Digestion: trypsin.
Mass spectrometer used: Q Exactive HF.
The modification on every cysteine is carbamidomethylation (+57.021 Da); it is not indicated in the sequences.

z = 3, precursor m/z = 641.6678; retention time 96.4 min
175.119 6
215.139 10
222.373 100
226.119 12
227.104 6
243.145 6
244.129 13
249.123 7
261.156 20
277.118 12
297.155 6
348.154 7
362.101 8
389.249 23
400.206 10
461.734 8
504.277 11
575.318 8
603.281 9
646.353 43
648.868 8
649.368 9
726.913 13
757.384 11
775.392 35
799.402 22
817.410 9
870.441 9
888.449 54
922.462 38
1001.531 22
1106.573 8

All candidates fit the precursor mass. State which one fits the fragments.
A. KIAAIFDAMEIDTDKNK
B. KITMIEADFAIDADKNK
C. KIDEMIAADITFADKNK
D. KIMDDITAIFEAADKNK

Selected: D, KIMDDITAIFEAADKNK. Match counts for b and y ions: 3 for A, 4 for B, 4 for C and 13 for D.

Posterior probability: 99%
Annotation: int(IT) = 215.139 | y2-H2O = 243.145 | y2-NH3 = 244.129 | int(FE-CO) = 249.123 | y2 = 261.156 | int(FE) = 277.118 | int(FEA) = 348.154 | int(MDD) = 362.101 | y3 = 389.249 | b7-H2O^2 = 400.206 | y8^2 = 461.734 | y4 = 504.277 | y5 = 575.318 | b5 = 603.281 | y6 = 646.353 | y7-H2O = 757.384 | y7 = 775.392 | b7-H2O = 799.402 | b7 = 817.410 | b8-H2O = 870.441 | b8 = 888.449 | y8 = 922.462 | b9 = 1001.531 | y10 = 1106.573